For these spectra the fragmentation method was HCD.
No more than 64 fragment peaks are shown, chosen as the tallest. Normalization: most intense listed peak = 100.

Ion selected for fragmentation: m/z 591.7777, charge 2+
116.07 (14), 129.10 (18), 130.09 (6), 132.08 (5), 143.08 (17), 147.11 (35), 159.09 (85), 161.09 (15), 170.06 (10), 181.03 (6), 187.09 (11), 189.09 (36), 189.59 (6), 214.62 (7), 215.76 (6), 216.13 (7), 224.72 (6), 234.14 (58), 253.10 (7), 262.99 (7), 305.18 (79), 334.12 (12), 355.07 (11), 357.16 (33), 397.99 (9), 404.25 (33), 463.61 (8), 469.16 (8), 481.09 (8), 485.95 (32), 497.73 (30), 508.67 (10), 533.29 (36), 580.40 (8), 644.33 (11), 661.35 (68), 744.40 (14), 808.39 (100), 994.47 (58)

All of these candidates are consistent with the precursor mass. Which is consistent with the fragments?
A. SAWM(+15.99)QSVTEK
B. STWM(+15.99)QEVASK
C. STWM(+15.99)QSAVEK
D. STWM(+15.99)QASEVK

B, namely STWM(+15.99)QEVASK. b and y ion matches: 1 for A, 10 for B, 7 for C and 7 for D.

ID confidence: confident, 99%
Fragment ions: {"y1": 147.11, "y2": 234.14, "y3": 305.18, "y4": 404.25, "y5": 533.29, "y6": 661.35, "y7": 808.39, "y8": 994.47, "y8^2": 497.73, "b2": 189.09, "y1-18": 129.10, "y1-17": 130.09, "y2-18": 216.13, "y6-17": 644.33, "b3-18": 357.16, "a2": 161.09, "int(WM(+15.99))": 334.12, "Imm-W": 159.09}